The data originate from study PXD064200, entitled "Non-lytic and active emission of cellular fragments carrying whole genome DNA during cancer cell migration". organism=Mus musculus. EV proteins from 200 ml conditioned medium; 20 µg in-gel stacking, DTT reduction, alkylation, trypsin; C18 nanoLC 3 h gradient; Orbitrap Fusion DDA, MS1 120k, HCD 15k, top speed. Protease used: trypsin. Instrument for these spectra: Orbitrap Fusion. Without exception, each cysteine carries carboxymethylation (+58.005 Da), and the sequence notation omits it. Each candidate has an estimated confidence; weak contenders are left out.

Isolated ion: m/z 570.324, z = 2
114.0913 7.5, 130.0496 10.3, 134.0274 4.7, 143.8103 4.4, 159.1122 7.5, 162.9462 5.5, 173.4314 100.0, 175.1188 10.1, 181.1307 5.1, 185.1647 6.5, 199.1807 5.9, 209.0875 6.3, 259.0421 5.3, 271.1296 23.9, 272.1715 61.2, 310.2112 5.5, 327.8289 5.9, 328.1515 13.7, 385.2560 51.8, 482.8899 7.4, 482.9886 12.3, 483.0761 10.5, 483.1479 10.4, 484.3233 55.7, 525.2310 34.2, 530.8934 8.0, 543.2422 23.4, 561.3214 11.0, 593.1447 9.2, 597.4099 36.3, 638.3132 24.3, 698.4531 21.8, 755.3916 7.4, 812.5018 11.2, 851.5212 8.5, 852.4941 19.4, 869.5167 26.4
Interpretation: [Formyl]-IEGNTLVIPR, probability 90%
Modified residues: formylation on the N-terminus
Molecular formula: C50H86N14O16
Theoretical neutral mass: 1138.6346 Da
Explained intensity: 67%
Bond coverage: 8 of 9
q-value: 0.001
Protein match: Basement membrane-specific heparan sulfate proteoglycan core protein (Hspg2, Q05793)
Residues: 2579-2588
Species: Mus musculus
Assigned peaks:
175.12 → y1+
272.17 → y2+
385.26 → y3+
484.32 → y4+
597.41 → y5+
698.45 → y6+
812.50 → y7+
869.52 → y8+
271.13 → b2+
328.15 → b3+
543.24 → b5+
755.39 → b7+
851.52 → y8-H2O+
852.49 → y8-NH3+
525.23 → b5-H2O+
638.31 → b6-H2O+
114.09 → a1+
561.32 → p-H2O++
310.21 → internal VIP